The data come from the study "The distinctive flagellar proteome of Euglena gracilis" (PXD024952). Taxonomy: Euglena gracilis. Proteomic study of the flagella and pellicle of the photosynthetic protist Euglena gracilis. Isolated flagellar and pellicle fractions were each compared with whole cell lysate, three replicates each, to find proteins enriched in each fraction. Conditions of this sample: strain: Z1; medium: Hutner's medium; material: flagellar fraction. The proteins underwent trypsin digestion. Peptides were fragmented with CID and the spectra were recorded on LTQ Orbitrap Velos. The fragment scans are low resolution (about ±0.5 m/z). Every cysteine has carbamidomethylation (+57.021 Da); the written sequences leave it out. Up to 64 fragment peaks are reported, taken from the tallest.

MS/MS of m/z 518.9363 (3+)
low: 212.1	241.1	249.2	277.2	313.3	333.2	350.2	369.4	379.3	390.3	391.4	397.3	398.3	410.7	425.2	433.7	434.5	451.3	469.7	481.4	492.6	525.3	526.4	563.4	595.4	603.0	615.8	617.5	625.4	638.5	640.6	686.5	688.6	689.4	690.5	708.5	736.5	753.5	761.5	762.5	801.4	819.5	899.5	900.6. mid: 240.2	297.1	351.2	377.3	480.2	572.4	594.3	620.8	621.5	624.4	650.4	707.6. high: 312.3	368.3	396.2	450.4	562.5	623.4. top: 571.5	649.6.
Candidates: {"EQGVEIYLPVDHR": "very high, 99%"}
Chemical formula: C69H107N19O22; Calculated mass: 1553.7838 Da; Matched intensity: 61%; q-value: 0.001
Peak assignments: b2-H2O at 240.2, y2 at 312.3, b4-H2O at 396.2, y7^2 at 450.4, y9-H2O^2 at 562.5, y9^2 at 571.5, y5 at 623.4, y5+i at 624.4, y11^2 at 649.6, y6 at 736.5, b7 at 819.5